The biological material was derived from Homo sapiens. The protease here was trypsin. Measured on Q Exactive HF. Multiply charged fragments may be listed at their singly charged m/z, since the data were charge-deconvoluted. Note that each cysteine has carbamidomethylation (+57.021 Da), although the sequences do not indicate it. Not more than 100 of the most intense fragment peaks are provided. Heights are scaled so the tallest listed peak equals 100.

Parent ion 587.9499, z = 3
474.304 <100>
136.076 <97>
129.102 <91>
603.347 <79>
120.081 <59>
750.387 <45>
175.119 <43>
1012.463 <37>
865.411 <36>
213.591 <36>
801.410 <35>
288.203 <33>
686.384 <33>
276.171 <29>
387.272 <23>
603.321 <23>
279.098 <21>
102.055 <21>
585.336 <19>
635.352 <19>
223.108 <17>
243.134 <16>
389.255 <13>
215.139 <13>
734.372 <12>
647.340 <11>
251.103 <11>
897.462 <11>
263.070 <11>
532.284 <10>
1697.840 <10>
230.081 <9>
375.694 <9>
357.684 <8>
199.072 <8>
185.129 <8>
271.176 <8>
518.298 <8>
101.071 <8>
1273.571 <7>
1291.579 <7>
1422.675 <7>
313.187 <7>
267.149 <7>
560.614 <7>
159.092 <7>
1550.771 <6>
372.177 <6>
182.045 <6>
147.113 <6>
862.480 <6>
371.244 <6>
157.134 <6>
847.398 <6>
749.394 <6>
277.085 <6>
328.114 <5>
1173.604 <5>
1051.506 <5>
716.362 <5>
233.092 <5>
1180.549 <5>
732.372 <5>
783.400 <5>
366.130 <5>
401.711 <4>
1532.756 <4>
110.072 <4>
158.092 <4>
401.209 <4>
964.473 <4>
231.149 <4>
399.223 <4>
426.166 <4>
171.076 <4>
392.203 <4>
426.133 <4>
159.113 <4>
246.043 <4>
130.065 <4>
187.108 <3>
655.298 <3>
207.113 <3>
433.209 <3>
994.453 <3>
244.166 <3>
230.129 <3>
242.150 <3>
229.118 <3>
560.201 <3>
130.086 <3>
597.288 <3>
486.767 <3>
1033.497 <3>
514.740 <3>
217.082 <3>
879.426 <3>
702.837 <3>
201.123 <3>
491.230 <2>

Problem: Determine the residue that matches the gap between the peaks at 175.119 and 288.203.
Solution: gap=113.084; residue=leucine or isoleucine (L/I); residue mass=113.084

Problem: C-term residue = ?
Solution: Arginine [R].

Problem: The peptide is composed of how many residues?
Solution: A total of 14 residues.

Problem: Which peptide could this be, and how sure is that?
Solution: FKLEESYDM[Oxidation]ESVLR
Probability: 99%

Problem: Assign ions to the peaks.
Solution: 102.055 (imm. E) | 120.081 (imm. F) | 136.076 (imm. Y) | 158.092 (y1-NH3) | 159.113 (internal SV-CO) | 175.119 (y1) | 187.108 (internal SV) | 199.072 (internal ES-H2O) | 215.139 (internal LE-CO) | 217.082 (internal ES) | 223.108 (internal SY-CO) | 233.092 (internal SY-H2O) | 243.134 (internal LE) | 251.103 (internal SY) | 263.070 (internal DM[Oxidation]) | 271.176 (y2-NH3) | 276.171 (b2) | 277.085 (internal M[Oxidation]E) | 279.098 (internal YD) | 288.203 (y2) | 366.130 (internal SYD) | 371.244 (b3-H2O) | 372.177 (internal LEE) | 375.694 (y6^2) | 387.272 (y3) | 389.255 (b3) | 401.209 (y7-CH4SO^2) | 426.133 (internal YDM[Oxidation]) | 433.209 (y7^2) | 474.304 (y4) | 514.740 (y8^2) | 518.298 (b4) | 585.336 (y5-H2O) | 603.347 (y5) | 647.340 (b5) | 686.384 (y6-CH4SO) | 716.362 (b6-H2O) | 732.372 (y6-H2O) | 734.372 (b6) | 750.387 (y6) | 801.410 (y7-CH4SO) | 847.398 (y7-H2O) | 865.411 (y7) | 879.426 (b7-H2O) | 964.473 (y8-CH4SO) | 994.453 (b8-H2O) | 1012.463 (b8) | 1051.506 (y9-CH4SO) | 1180.549 (y10-CH4SO) | 1422.675 (y12-CH4SO) | 1550.771 (y13-CH4SO)

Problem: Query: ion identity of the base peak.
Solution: That's y4 at m/z 474.304, in other words the last 4 residues (SVLR), charge 1+.

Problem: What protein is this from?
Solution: Serpin B6 (SERPINB6, P35237), residues 274 to 287.

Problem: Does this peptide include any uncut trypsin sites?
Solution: The enzyme failed to cut after K2, giving a count of 1.